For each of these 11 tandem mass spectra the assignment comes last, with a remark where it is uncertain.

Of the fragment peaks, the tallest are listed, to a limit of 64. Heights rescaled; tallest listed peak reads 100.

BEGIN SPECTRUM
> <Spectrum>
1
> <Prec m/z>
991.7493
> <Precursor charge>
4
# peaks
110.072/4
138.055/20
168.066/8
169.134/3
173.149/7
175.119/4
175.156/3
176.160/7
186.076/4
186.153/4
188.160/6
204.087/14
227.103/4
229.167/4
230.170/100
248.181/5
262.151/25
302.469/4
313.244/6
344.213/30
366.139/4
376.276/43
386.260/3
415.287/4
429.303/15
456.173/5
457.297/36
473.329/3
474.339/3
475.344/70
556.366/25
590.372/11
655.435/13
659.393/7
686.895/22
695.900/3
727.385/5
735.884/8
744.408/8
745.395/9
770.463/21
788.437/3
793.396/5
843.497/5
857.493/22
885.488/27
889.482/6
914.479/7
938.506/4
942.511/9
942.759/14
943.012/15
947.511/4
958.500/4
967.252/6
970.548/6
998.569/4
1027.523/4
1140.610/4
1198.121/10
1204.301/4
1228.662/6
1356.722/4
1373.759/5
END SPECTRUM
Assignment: unknown

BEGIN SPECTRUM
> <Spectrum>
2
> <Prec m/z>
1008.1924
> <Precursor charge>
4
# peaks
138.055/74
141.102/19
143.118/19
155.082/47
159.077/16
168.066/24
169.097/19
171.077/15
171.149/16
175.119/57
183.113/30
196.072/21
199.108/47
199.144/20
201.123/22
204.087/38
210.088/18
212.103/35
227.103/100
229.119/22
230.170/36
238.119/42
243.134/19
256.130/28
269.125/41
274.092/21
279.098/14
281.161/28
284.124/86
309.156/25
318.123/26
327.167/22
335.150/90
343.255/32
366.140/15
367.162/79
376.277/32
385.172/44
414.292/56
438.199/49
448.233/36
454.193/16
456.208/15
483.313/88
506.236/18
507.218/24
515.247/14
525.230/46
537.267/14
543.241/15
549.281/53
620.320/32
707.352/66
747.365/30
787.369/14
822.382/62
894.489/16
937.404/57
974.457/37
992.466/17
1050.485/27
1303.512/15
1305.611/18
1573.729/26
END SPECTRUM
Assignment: no peptide assigned

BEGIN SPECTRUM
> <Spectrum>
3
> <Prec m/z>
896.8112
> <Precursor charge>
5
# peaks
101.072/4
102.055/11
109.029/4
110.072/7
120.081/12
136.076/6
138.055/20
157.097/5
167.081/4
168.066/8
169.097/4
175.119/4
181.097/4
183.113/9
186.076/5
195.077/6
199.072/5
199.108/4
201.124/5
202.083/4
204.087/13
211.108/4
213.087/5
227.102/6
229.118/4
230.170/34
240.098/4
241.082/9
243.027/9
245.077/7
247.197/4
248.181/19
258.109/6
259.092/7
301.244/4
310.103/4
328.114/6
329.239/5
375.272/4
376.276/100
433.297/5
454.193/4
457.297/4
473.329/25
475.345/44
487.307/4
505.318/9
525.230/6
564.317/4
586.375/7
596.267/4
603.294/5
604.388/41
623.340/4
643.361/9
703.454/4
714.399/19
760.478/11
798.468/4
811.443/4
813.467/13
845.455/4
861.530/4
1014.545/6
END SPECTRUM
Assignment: no reliable match

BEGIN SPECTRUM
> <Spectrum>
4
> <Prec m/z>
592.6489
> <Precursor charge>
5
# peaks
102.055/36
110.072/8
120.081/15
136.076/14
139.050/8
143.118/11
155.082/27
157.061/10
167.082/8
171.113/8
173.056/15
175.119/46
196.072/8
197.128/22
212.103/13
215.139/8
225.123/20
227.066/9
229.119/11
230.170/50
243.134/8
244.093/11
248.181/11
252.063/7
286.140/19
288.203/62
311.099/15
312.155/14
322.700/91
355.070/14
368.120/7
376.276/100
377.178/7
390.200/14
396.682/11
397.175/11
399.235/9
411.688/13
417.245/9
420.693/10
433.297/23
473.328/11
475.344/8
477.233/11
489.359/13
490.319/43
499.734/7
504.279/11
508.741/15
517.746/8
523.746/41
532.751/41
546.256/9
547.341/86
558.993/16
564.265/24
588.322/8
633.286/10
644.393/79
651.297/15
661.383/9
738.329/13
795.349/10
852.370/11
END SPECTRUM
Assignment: unidentified

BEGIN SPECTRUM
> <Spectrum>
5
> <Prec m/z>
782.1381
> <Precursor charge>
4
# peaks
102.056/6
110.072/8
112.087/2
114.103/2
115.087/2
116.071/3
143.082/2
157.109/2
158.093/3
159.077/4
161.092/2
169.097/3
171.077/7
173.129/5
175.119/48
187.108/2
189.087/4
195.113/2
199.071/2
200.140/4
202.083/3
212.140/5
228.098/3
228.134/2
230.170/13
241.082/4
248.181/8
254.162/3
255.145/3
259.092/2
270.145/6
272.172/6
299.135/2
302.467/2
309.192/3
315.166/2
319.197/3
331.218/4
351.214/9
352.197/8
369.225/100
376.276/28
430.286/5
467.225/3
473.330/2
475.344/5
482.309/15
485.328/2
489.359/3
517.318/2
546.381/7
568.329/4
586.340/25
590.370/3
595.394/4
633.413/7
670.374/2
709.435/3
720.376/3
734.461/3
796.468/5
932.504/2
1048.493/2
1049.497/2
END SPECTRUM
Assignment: no peptide assigned

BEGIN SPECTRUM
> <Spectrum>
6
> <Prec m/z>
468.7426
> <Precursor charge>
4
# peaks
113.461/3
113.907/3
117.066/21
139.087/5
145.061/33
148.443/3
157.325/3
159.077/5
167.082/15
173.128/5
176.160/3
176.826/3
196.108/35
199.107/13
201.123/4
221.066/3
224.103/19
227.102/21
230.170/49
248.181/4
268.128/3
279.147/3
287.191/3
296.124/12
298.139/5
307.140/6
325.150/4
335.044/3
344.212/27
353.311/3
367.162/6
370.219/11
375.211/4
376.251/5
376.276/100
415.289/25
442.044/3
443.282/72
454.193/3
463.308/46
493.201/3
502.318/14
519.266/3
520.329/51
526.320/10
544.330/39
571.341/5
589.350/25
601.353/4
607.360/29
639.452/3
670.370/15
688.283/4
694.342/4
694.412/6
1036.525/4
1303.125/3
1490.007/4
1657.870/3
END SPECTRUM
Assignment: (+229.16)-GGVTGS(+79.97)PEASISGSK(+229.16)
ID confidence: 0.90
Close rivals: (+229.16)-GGVTGSPEAS(+79.97)ISGSK(+229.16) (confidence 0.05)
Positional isomers that this scan does not fully resolve.
Calculated monoisotopic mass: 1870.9443 Da
Mass error: -1.6 ppm
Protein: Neuroblast differentiation-associated protein AHNAK (AHNAK, Q09666)
Residues whose order the peaks leave open: S6-I11
Annotated peaks, taking the likeliest candidate: internal SG-CO at 117.07 | internal SG at 145.06 | internal TG at 159.08 | internal VT-CO at 173.13 | internal PE-CO at 199.11 | internal VT at 201.12 | internal PE at 227.10 | cleaved tag at 230.17 | b1 at 287.19 | internal PEA at 298.14 | b2 at 344.21 | y1 at 376.28 | a3 at 415.29 | b3 at 443.28 | y2 at 463.31 | y3-H2O at 502.32 | y3 at 520.33 | b4-H2O at 526.32 | b4 at 544.33 | y4-H2O at 589.35 | b5 at 601.35 | y4 at 607.36 | b6-H3PO4 at 670.37

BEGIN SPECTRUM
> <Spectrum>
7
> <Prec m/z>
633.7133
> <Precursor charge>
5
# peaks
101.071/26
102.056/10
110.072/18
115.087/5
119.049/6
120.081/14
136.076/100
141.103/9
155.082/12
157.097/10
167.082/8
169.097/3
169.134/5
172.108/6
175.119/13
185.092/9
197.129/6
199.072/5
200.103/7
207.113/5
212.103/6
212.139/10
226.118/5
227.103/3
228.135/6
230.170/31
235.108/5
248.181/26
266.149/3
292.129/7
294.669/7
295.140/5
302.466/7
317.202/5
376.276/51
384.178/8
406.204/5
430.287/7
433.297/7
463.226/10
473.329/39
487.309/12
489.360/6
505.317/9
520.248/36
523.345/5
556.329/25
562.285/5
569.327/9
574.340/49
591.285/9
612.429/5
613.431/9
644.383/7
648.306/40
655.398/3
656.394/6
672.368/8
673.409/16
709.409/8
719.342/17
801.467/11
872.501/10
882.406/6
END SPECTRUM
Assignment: no reliable match

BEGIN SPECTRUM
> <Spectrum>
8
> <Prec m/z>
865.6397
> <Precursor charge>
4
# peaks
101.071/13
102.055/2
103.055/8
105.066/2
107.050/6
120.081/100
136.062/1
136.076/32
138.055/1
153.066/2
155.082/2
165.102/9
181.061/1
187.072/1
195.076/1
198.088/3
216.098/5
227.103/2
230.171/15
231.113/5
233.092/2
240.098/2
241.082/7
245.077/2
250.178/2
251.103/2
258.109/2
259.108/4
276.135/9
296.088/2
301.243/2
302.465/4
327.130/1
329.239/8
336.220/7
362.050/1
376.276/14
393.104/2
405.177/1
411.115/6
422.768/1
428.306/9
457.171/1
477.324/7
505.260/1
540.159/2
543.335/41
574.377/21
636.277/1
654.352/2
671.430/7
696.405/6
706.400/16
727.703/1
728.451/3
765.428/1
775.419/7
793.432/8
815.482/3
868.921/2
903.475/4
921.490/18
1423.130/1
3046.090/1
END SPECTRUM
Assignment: unknown

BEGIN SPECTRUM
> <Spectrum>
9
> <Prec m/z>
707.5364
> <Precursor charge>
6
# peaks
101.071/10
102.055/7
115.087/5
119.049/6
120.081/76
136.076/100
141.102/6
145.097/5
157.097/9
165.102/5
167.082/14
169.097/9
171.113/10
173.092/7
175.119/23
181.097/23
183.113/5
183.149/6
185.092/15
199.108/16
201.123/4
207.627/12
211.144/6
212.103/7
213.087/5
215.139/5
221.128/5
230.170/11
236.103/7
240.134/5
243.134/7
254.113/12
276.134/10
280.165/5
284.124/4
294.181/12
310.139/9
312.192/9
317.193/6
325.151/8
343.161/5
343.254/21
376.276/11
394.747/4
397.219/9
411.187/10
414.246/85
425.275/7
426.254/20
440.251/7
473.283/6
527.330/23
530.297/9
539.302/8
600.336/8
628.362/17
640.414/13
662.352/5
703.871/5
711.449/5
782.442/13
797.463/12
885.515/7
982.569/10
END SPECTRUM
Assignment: no reliable match

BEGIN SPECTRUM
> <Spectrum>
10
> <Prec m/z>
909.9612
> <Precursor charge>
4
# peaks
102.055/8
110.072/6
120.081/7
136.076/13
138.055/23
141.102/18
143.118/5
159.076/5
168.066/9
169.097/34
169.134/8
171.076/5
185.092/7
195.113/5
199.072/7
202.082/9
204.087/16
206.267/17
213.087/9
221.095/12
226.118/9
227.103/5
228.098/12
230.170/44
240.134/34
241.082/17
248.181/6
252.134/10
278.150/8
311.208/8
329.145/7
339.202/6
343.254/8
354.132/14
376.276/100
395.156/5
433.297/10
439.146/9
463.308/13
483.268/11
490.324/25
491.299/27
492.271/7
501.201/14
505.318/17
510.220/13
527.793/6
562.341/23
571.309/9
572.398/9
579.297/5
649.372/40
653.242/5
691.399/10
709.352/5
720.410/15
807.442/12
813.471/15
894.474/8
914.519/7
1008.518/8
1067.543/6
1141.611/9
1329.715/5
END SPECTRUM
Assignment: unassigned

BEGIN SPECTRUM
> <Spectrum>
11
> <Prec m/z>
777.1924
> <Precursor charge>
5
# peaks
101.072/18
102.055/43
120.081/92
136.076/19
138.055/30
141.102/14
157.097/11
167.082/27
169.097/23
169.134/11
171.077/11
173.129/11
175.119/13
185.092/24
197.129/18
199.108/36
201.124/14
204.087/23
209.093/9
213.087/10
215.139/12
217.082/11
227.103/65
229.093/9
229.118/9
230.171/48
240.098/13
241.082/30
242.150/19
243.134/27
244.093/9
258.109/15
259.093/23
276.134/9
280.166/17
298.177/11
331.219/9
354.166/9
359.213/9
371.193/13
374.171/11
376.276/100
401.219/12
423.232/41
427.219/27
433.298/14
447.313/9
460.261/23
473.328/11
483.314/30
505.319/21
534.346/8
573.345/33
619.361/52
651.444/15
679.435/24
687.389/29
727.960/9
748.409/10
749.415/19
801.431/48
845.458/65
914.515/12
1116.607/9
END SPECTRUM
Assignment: no reliable match

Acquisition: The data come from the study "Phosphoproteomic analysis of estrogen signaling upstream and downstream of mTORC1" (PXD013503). Sample from Homo sapiens. Tandem mass spectra were obtained on Q Exactive.